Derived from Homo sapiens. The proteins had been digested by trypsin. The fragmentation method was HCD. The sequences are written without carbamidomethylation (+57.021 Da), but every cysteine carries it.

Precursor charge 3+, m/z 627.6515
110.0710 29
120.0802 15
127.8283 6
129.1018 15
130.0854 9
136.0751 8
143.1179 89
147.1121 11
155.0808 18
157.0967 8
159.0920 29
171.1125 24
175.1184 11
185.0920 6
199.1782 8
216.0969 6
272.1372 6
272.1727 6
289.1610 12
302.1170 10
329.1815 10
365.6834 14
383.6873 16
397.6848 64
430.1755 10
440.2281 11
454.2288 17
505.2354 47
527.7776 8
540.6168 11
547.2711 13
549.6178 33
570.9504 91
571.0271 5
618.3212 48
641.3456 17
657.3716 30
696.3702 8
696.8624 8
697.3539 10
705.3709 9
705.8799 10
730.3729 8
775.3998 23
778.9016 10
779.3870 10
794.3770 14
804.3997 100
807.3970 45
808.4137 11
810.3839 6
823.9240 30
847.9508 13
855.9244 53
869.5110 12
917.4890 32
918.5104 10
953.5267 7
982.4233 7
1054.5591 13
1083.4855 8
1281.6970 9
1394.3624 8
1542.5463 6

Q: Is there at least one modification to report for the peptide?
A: Yes, specifically oxidation on M5.

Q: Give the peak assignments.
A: {"y1": 175.12, "y2": 289.16, "y4": 505.24, "y5": 618.32, "y6": 804.40, "y7": 917.49, "y8": 1054.56, "y8(2+)": 527.78, "y11(2+)": 641.35, "y12(2+)": 705.37, "y14(2+)": 807.40, "y15(2+)": 855.92, "y15(3+)": 570.95, "b2": 171.11, "y2-NH3": 272.14, "y12-H2O(2+)": 696.37, "y12-NH3(2+)": 696.86, "y14-CH4SO(2+)": 775.40, "y15-CH4SO(2+)": 823.92, "b9-NH3": 810.38, "a2": 143.12, "internal PG": 155.08, "internal PGM(ox)": 302.12, "internal PGM(ox)Q": 430.18, "imm H": 110.07, "imm W": 159.09}

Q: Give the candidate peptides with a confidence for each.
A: GLPGM(ox)QGGLHIWISENR, 99%